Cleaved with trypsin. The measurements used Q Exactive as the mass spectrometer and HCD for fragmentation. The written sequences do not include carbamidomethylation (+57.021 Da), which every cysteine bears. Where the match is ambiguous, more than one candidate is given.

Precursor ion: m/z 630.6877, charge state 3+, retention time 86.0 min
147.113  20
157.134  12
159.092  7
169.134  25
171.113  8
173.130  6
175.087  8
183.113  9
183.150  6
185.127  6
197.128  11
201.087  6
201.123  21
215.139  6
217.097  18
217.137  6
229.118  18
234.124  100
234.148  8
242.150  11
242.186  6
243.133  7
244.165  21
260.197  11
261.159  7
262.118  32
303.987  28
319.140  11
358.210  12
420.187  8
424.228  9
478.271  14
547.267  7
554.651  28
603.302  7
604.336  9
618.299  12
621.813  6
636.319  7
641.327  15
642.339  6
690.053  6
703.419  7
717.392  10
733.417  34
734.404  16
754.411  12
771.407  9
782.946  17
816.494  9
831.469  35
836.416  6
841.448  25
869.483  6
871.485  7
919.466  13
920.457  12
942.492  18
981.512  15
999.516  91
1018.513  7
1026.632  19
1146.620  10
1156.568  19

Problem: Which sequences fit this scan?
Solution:
#1 IDPVSNTHPLLVFVNPK, almost certain

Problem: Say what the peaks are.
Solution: y15^2 at 831.469, y13^2 at 733.417, y15^3 at 554.651, a2 at 201.123, y2 at 244.165, y1 at 147.113, y9 at 1026.632, b2 at 229.118, y14^2 at 782.946, y3 at 358.210, b13^2 at 717.392, y5 at 604.336, y7 at 816.494, y6 at 703.419
Apparently also in the isolation window: NFGTSLYSMIK, 2+, precursor 630.82. Ions: y2 at 260.197, b2 at 262.118, b3 at 319.140, b4 at 420.187, y4 at 478.271, y6 at 754.411, y7 at 841.448, y8 at 942.492, y9 at 999.516